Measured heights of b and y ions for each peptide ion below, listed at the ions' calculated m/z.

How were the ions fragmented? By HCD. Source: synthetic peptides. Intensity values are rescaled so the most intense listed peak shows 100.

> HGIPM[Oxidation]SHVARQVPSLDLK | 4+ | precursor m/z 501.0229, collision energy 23
• 147.113 ... 4 [y1]
• 260.197 ... 41 [y2]
• 443.900 ... 4 [b12+++]
• 581.298 ... 100 [b16+++]
• 665.346 ... 7 [b12++]

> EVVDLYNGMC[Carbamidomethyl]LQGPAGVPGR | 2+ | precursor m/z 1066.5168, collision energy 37
• 175.119 ... 31 [y1]
• 229.118 ... 30 [b2]
• 328.187 ... 7 [b3]
• 329.193 ... 100 [y3]
• 428.262 ... 9 [y4]
• 443.214 ... 15 [b4]
• 485.283 ... 17 [y5]
• 653.373 ... 17 [y7]
• 710.394 ... 37 [y8]
• 838.453 ... 13 [y9]
• 951.537 ... 14 [y10]
• 1111.568 ... 17 [y11]
• 1299.630 ... 24 [y13]
• 1413.673 ... 22 [y14]
• 1576.736 ... 21 [y15]

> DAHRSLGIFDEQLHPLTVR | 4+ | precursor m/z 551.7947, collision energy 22
• 340.677 ... 25 [b6++]
• 425.730 ... 50 [b8++]
• 452.242 ... 25 [y11+++]
• 540.602 ... 50 [b14+++]
• 585.372 ... 50 [y5]
• 604.325 ... 50 [y10++]
• 673.369 ... 25 [y17+++]
• 677.859 ... 100 [y11++]
• 762.912 ... 50 [y13++]

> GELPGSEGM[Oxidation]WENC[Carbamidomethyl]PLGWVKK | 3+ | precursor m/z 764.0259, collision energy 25
• 147.113 ... 2 [y1]
• 187.071 ... 22 [b2]
• 275.208 ... 2 [y2]
• 300.155 ... 9 [b3]
• 374.276 ... 2 [y3]
• 414.261 ... 2 [y7++]
• 494.276 ... 1 [y8++]
• 617.377 ... 3 [y5]
• 810.887 ... 2 [y13++]
• 827.514 ... 8 [y7]
• 875.408 ... 1 [y14++]
• 918.924 ... 3 [y15++]
• 947.435 ... 11 [y16++]
• 987.544 ... 1 [y8]
• 995.961 ... 100 [y17++]
• 1052.503 ... 4 [y18++]
• 1101.587 ... 3 [y9]
• 1230.630 ... 1 [y10]
• 1416.709 ... 1 [y11]

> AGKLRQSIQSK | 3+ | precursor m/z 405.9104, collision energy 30
• 129.066 ... 10 [b2]
• 147.113 ... 15 [y1]
• 234.145 ... 25 [y2]
• 257.161 ... 2 [b3]
• 263.677 ... 3 [b5++]
• 327.706 ... 3 [b6++]
• 362.203 ... 8 [y3]
• 371.222 ... 5 [b7++]
• 423.743 ... 12 [y7++]
• 427.764 ... 10 [b8++]
• 475.287 ... 3 [y4]
• 480.285 ... 84 [y8++]
• 491.793 ... 12 [b9++]
• 535.309 ... 9 [b10++]
• 544.333 ... 39 [y9++]
• 562.320 ... 3 [y5]
• 572.844 ... 100 [y10++]
• 690.378 ... 3 [y6]
• 741.437 ... 4 [b7]
• 854.521 ... 8 [b8]

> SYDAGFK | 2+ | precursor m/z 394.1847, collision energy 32
• 147.113 ... 35 [y1]
• 251.103 ... 12 [b2]
• 294.181 ... 23 [y2]
• 351.203 ... 28 [y3]
• 366.130 ... 5 [b3]
• 422.240 ... 51 [y4]
• 537.267 ... 100 [y5]
• 700.330 ... 14 [y6]

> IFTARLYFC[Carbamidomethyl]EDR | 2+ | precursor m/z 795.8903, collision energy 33
• 175.119 ... 100 [y1]
• 261.160 ... 24 [b2]
• 290.146 ... 61 [y2]
• 362.207 ... 8 [b3]
• 419.188 ... 6 [y3]
• 579.219 ... 11 [y4]
• 579.772 ... 2 [y8++]
• 589.346 ... 21 [b5]
• 615.290 ... 9 [y9++]
• 665.814 ... 5 [y10++]
• 702.430 ... 5 [b6]
• 726.288 ... 19 [y5]
• 739.348 ... 6 [y11++]
• 865.493 ... 11 [b7]
• 889.351 ... 28 [y6]
• 1002.435 ... 39 [y7]
• 1012.561 ... 14 [b8]
• 1172.592 ... 6 [b9]
• 1301.635 ... 30 [b10]
• 1416.662 ... 61 [b11]

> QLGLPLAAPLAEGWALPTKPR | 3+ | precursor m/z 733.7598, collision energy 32
• 175.119 ... 6 [y1]
• 242.150 ... 42 [b2]
• 272.172 ... 21 [y2]
• 299.171 ... 58 [b3]
• 299.687 ... 15 [y5++]
• 356.229 ... 5 [y6++]
• 391.748 ... 2 [y7++]
• 400.267 ... 4 [y3]
• 412.255 ... 13 [b4]
• 484.787 ... 3 [y8++]
• 501.314 ... 4 [y4]
• 513.298 ... 3 [y9++]
• 598.367 ... 100 [y5]
• 613.338 ... 5 [y11++]
• 622.392 ... 2 [b6]
• 693.429 ... 4 [b7]
• 711.451 ... 24 [y6]
• 718.406 ... 56 [y13++]
• 753.925 ... 20 [y14++]
• 764.466 ... 9 [b8]
• 782.488 ... 34 [y7]
• 789.444 ... 22 [y15++]
• 845.986 ... 8 [y16++]
• 894.512 ... 81 [y17++]
• 951.054 ... 4 [y18++]
• 968.568 ... 11 [y8]
• 979.565 ... 7 [y19++]
• 1025.589 ... 31 [y9]
• 1154.632 ... 19 [y10]
• 1225.669 ... 15 [y11]
• 1231.704 ... 2 [b13]
• 1338.753 ... 6 [y12]
• 1435.806 ... 54 [y13]
• 1506.843 ... 7 [y14]
• 1577.880 ... 7 [y15]

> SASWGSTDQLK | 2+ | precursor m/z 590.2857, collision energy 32
• 147.113 ... 5 [y1]
• 159.076 ... 28 [b2]
• 260.197 ... 5 [y2]
• 388.255 ... 6 [y3]
• 467.735 ... 3 [y8++]
• 503.282 ... 6 [y4]
• 604.330 ... 9 [y5]
• 691.362 ... 18 [y6]
• 748.384 ... 100 [y7]
• 934.463 ... 21 [y8]
• 1021.495 ... 17 [y9]

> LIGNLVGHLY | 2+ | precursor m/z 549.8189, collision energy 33
• 182.081 ... 6 [y1]
• 227.175 ... 29 [b2]
• 284.197 ... 4 [b3]
• 295.165 ... 6 [y2]
• 398.240 ... 6 [b4]
• 432.224 ... 16 [y3]
• 489.246 ... 39 [y4]
• 511.324 ... 3 [b5]
• 588.314 ... 23 [y5]
• 701.398 ... 14 [y6]
• 804.473 ... 6 [b8]
• 815.441 ... 7 [y7]
• 872.462 ... 100 [y8]
• 985.547 ... 14 [y9]

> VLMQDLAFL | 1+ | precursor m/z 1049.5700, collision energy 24
• 279.170 ... 3 [y2]
• 344.200 ... 5 [b3]
• 472.259 ... 10 [b4]
• 587.286 ... 27 [b5]
• 700.370 ... 37 [b6]
• 771.407 ... 100 [b7]
• 837.417 ... 10 [y7]
• 918.475 ... 72 [b8]

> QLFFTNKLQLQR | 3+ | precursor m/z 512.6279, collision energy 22
• 175.119 ... 3 [y1]
• 242.150 ... 16 [b2]
• 272.664 ... 2 [y4++]
• 303.178 ... 3 [y2]
• 329.206 ... 3 [y5++]
• 389.218 ... 5 [b3]
• 393.253 ... 4 [y6++]
• 416.262 ... 12 [y3]
• 450.275 ... 21 [y7++]
• 500.799 ... 88 [y8++]
• 544.320 ... 17 [y4]
• 574.333 ... 75 [y9++]
• 647.867 ... 100 [y10++]
• 657.404 ... 8 [y5]
• 704.409 ... 8 [y11++]
• 785.499 ... 1 [y6]

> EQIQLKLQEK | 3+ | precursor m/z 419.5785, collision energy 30
• 147.113 ... 38 [y1]
• 258.108 ... 11 [b2]
• 276.155 ... 30 [y2]
• 323.200 ... 35 [y5++]
• 371.193 ... 11 [b3]
• 379.742 ... 65 [y6++]
• 404.214 ... 24 [y3]
• 443.771 ... 49 [y7++]
• 500.314 ... 100 [y8++]
• 517.298 ... 100 [y4]
• 645.393 ... 65 [y5]
• 758.477 ... 86 [y6]
• 886.536 ... 16 [y7]